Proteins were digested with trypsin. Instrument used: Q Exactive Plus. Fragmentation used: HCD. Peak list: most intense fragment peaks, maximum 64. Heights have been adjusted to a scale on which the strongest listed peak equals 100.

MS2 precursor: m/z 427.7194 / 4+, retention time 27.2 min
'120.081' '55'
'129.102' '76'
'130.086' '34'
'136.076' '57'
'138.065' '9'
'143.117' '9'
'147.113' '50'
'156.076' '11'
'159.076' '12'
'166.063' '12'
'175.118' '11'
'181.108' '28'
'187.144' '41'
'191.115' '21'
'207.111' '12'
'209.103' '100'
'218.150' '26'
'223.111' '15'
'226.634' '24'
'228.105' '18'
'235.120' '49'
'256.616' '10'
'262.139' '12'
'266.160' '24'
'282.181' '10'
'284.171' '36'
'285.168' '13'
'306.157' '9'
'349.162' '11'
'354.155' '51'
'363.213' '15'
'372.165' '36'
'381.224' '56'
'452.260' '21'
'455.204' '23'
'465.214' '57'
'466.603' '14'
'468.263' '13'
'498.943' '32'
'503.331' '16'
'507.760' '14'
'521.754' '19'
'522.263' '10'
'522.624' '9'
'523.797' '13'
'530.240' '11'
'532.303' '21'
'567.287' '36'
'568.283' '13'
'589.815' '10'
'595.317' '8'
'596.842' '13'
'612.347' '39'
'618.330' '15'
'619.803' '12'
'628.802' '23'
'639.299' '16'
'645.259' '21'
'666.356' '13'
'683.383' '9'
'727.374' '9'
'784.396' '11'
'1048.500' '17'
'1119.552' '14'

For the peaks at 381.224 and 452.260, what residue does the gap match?
A residue mass of 71.037, that of alanine (A), matches the observed gap of 71.036.

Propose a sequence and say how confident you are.
  HAYTGDQRLVDAPHK (0.99)

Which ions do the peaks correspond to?
129.102: y1-H2O
130.086: y1-NH3
136.076: immonium Y
147.113: y1
159.076: int. TG
181.108: a2
191.115: y3(2+)
209.103: b2
226.634: y4(2+)
228.105: b4-H2O(2+)
235.120: int. PH
256.616: b5-H2O(2+)
266.160: y2-H2O
284.171: y2
285.168: int. QR
306.157: int. APH
354.155: b3-H2O
363.213: y3-H2O
372.165: b3
381.224: y3
452.260: y4
455.204: b4-H2O
465.214: b8(2+)
521.754: b9(2+)
530.240: b5
532.303: y9(2+)
567.287: y5
589.815: y10(2+)
618.330: y11(2+)
619.803: b11-H2O(2+)
628.802: b11(2+)
645.259: b6
666.356: y6